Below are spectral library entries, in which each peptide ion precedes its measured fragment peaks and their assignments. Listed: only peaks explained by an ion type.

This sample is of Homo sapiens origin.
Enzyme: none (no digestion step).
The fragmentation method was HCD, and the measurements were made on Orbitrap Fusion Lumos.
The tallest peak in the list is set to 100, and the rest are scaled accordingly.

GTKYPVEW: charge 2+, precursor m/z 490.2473
[131.081] 16 a2
[136.076] 43 immonium Y
[159.092] 40 immonium W
[169.133] 17 internal-PV-CO
[197.128] 17 internal-PV
[205.097] 100 y1
[287.172] 14 b3
[316.129] 96 y2-H2O
[326.171] 29 internal-PVE
[422.241] 14 a4
[432.224] 30 b4-H2O
[450.235] 51 b4
[530.263] 14 y4
[547.288] 14 b5
[618.362] 14 a6
[628.345] 18 b6-H2O
[646.357] 31 b6
[747.402] 17 a7
[757.390] 23 b7-H2O
[775.397] 30 b7
[821.424] 18 y6
Probability: 99%

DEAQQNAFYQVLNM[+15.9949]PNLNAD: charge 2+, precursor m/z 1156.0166
[120.080] 12 immonium F
[158.092] 10 internal-NA-CO
[186.087] 12 internal-NA
[200.103] 9 internal-AQ
[212.103] 35 internal-PN
[217.082] 9 a2
[228.134] 15 internal-QV
[245.076] 37 b2
[257.124] 9 internal-QQ
[262.085] 11 internal-NM[+15.9949]
[316.113] 19 b3
[325.186] 25 internal-PNL
[432.208] 9 y4
[439.230] 24 internal-PNLN
[444.174] 11 b4
[510.267] 30 internal-PNLNA
[572.229] 17 b5
[626.278] 37 y6-NH3
[643.305] 100 y6
[686.274] 10 b6
[740.285] 24 b7-NH3
[757.310] 28 b7
[790.340] 12 y7
[887.355] 18 b8-NH3
[904.377] 19 b8
[1017.471] 9 y9
Probability: 99%

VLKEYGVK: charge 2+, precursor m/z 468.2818
[129.102] 47 y1-H2O
[130.086] 8 y1-NH3
[136.076] 5 immonium Y
[147.113] 13 y1
[185.165] 52 a2
[213.160] 12 b2
[242.186] 3 internal-LK
[303.202] 5 y3
[337.183] 3 b6-NH3++
[353.692] 10 y6-NH3++
[362.205] 19 y6++
[418.747] 31 y7++
[449.203] 3 internal-EYGV
[466.266] 17 y4
[470.297] 3 b4
[478.230] 2 internal-KEYG
[577.298] 17 y5-H2O
[595.309] 33 y5
[690.383] 7 b6
[705.394] 5 y6-H2O
[723.404] 100 y6
[789.453] 3 b7
[836.488] 39 y7
Probability: 99%